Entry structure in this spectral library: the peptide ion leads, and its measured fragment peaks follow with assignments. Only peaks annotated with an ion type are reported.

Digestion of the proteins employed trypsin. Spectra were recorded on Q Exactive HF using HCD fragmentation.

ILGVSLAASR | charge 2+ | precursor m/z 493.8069
112.0874 4 Imm-R-NH3
129.1026 17 GV-CO internal
143.1182 13 LG-CO internal
157.0975 2 GV internal
157.1339 4 LA-CO internal
158.0927 5 y1-NH3
171.1131 7 LG internal
173.1288 5 SL-CO internal
175.1193 27 y1
183.1132 3 SL-H2O internal
185.1289 2 LA internal
187.1081 5 VS internal
199.1808 80 a2
201.1237 6 SL internal
227.1757 29 b2
244.1294 2 GVS internal
245.1244 3 y2-NH3
262.1508 2 y2
270.1814 3 LGV internal
272.1607 2 SLA internal
284.1971 22 b3
316.1620 2 y3-NH3
333.1883 4 y3
404.2255 13 y4
517.3099 8 y5
604.3414 46 y6
703.4099 7 y7
742.4212 3 y8-H2O
760.4313 100 y8
873.5151 19 y9
P(correct): 99%